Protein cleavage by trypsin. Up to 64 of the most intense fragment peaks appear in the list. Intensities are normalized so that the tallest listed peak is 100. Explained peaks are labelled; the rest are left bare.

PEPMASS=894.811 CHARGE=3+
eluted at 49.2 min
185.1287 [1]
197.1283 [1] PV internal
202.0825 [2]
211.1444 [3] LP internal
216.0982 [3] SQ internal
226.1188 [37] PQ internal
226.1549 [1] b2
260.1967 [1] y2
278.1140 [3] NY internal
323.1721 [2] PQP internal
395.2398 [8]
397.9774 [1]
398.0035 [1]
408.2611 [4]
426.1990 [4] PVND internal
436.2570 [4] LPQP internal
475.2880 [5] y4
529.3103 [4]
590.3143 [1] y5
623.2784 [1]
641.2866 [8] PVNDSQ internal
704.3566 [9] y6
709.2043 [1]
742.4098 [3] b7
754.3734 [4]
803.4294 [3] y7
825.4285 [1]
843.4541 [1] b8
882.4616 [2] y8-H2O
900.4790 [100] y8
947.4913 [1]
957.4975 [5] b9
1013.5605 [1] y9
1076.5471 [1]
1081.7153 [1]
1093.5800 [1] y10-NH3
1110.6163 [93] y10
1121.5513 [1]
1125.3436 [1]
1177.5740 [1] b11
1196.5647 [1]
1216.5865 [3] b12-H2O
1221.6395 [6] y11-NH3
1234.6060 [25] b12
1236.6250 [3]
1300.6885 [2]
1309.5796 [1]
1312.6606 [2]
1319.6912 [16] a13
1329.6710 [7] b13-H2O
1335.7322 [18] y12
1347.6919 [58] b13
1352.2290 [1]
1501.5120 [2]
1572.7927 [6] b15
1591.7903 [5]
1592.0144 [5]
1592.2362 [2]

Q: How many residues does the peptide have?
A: Residue count: 25.

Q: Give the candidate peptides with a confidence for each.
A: KPTLSSQTNYGGLPQPIPVNDSQIK
How sure: near certain
Other candidates: none

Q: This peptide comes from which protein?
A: RNA helicase (A0A3Q0KCI5), residues 559 to 583.

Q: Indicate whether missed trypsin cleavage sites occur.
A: Zero.